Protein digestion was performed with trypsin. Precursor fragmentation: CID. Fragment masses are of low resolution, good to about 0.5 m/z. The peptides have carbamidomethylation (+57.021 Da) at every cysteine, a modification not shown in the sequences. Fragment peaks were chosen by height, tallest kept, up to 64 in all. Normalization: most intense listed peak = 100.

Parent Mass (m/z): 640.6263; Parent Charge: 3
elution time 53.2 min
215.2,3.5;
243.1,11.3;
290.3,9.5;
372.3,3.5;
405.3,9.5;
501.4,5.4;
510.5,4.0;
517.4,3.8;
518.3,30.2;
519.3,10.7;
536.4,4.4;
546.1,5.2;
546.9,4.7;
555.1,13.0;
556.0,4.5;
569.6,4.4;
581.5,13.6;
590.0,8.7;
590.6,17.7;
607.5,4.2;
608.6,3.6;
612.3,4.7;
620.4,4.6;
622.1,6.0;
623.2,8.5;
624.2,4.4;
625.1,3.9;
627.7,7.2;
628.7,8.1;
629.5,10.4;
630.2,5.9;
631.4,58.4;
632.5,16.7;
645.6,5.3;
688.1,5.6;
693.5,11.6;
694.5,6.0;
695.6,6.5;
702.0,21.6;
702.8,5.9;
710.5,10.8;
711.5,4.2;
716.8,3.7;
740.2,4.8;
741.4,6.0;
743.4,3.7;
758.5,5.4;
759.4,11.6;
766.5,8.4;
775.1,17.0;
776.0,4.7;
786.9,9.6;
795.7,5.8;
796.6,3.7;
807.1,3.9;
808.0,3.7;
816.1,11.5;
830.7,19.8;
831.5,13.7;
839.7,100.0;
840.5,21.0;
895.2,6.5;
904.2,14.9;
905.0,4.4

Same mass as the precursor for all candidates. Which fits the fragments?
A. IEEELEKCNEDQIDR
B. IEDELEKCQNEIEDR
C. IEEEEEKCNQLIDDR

Option C. Matched b and y ion counts: 12 for A, 8 for B and 19 for C.

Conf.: 99%
Marked peaks:
290.3 → y2 +DR
405.3 → y3 +D
518.3 → y4 +I
631.4 → y5 +L
517.4 → y8²⁺ +CNQ
710.5 → y11²⁺ +EEK
775.1 → y12²⁺ +E
839.7 → y13²⁺ +E
904.2 → y14²⁺ +E
243.1 → b2 +IE
372.3 → b3 +E
630.2 → b5 +EE
702.0 → b11²⁺
758.5 → b12²⁺ +I
816.1 → b13²⁺ +D
215.2 → a2
581.5 → y9²⁺ or b9²⁺
759.4 → y6 or b6
519.3 → y4 13C
632.5 → y5 13C